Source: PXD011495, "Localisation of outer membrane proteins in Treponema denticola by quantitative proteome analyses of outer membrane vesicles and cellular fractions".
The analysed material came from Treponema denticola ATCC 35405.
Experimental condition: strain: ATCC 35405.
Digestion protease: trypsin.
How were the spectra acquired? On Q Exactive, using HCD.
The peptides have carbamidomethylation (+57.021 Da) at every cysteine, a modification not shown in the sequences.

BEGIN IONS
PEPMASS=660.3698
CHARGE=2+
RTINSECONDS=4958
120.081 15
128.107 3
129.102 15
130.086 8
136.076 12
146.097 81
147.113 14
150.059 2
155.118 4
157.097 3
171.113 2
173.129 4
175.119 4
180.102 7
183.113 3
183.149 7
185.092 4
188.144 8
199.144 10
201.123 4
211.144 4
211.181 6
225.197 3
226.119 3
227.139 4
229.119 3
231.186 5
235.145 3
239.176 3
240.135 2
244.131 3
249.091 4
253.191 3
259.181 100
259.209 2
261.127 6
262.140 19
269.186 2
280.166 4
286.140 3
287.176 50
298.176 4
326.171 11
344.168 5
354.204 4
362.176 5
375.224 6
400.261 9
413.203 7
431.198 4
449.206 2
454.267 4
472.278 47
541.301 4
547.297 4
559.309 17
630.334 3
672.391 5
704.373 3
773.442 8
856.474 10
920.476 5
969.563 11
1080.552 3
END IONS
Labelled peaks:
ion	m/z
y1	147.113
y2	262.140
y3	375.224
y4	472.278
y5	559.309
y6	672.391
y7	773.442
y8	920.476
b2	287.176
b3	400.261
b4	547.297
y1-H2O	129.102
y1-NH3	130.086
y2-H2O	244.131
y4-H2O	454.267
y5-H2O	541.301
y8-CH4SO	856.474
y9-CH4SO	969.563
b5-H2O	630.334
a2	259.181
int. SP-CO	157.097
int. LS-CO	173.129
int. LS-H2O	183.113
int. PL-CO	183.149
int. SP	185.092
int. LS	201.123
int. PL	211.144
int. LD	229.119
int. M(ox)T	249.091
int. IM(ox)	261.127
int. LSP-H2O	280.166
int. LSP	298.176
int. PLD	326.171
int. IM(ox)T	362.176
int. SPLD	413.203
int. M(ox)TLS	449.206
F immonium	120.081
Proposed peptide: (+26)-IFIM(ox)TLSPLDK
P(correct): 90%
Modifications: an acetaldehyde adduct on the N-terminus and oxidation on M4 | Monoisotopic mass: 1318.7207 Da | Mass error: +3.3 ppm | Matched intensity: 69% | Species: Treponema denticola | Order not fixed by the main ion series: I1-F2